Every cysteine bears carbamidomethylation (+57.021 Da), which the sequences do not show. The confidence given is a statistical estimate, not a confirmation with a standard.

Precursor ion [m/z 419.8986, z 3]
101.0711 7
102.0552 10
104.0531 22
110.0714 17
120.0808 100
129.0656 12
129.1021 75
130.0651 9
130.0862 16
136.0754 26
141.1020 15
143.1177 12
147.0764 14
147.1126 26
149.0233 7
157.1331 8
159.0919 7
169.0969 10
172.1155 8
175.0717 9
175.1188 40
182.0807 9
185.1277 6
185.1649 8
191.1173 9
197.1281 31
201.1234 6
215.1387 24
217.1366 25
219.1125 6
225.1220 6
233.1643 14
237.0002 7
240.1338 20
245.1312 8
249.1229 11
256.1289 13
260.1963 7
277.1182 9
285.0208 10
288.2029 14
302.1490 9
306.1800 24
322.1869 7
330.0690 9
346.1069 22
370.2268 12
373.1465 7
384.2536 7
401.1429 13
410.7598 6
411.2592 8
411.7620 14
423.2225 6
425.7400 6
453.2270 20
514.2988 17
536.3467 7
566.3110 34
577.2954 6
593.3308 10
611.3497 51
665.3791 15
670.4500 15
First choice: ELFEKPPELR [confident, 99%]
Modified residues: none
Elemental formula: C58H92N14O17
Intensity explained: 30%
Backbone bonds with an ion: 5 of 9
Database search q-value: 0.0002
Explained peaks:
* 102.0552 = a1
* 120.0808 = imm F
* 175.1188 = y1
* 215.1387 = a2
* 225.1220 = b2-18
* 288.2029 = y2
* 306.1800 = y5^2+
* 370.2268 = y6^2+
* 425.7400 = y7-18^2+
* 514.2988 = y4
* 611.3497 = y5

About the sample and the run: Biological source: Arabidopsis thaliana. Recorded for this sample: material: anthers; time: flower stage 12-15; genotype: QQS overexpression (35S:QQS-GFP); extract: anti-GFP immunoprecipitation. Proteolytic enzyme: trypsin. Fragment spectra were generated by HCD and measured on LTQ.